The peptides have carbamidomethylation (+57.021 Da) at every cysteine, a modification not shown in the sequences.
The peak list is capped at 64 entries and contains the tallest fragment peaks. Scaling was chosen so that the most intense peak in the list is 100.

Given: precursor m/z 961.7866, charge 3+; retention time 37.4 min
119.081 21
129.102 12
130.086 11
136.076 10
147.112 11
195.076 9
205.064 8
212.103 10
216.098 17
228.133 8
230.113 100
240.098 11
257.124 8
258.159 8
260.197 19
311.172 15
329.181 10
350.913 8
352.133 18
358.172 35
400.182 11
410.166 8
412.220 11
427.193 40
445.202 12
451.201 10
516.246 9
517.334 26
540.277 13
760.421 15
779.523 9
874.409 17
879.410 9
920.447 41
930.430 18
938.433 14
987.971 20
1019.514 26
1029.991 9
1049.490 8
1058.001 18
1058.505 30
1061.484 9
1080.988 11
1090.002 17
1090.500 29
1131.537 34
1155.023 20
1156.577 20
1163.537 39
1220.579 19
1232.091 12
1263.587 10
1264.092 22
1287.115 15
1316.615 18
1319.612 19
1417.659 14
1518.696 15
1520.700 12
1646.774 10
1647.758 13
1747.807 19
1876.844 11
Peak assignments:
y(1) 147.112
y(2) 260.197
y(5) 517.334
y(8) 760.421
y(9) 920.447
y(10) 1019.514
y(11) 1156.577
y(12) 1316.615
y(13) 1417.659
y(14) 1518.696
y(15) 1646.774
y(16) 1747.807
y(16)++ 874.409
y(17)++ 938.433
y(18)++ 987.971
y(19)++ 1061.484
y(20)++ 1090.002
y(21)++ 1163.537
y(23)++ 1263.587
b(2) 230.113
b(3) 358.172
b(4) 445.202
y(1)-H2O 129.102
y(1)-NH3 130.086
y(20)-CH4SO++ 1058.001
y(20)-H2O++ 1080.988
y(21)-CH4SO++ 1131.537
y(21)-NH3++ 1155.023
b(2)-H2O 212.103
b(4)-H2O 427.193
b(5)-H2O 540.277
b(11)-NH3 1220.579
internal GM(+15.99) 205.064
internal QS 216.098
internal VQ 228.133
internal QQ 257.124
internal QSI-H2O 311.172
internal QSI 329.181
internal FGM(+15.99) 352.133
internal FGM(+15.99)V 451.201
y(20)-CH4SO++ 13C 1058.505
y(20)++ 13C 1090.500
y(23)++ 13C 1264.092
Plausible peptides:
1) TQQSIFGM(+15.99)VQTQTTCHVCGGEGTVIK, probability 0.99
Elemental formula: C119H195N35O42S3 | Theoretical neutral mass: 2882.3361 Da | Share of listed intensity explained: 78% | Bonds covered: 20 of 25 | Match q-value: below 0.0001 | From protein: Chaperone protein DnaJ (dnaJ, A0AAJ3RG28) | Position in protein: 182-207 | Stretches of unproven order: T1-Q2, G19-E21, G22-V24

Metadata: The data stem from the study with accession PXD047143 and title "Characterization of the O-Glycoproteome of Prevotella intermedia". The sample was obtained from Prevotella intermedia ATCC 25611 = DSM 20706. Conditions of this sample: strain: ATCC 25611. Enzyme: trypsin. These spectra were measured on Orbitrap Fusion Lumos.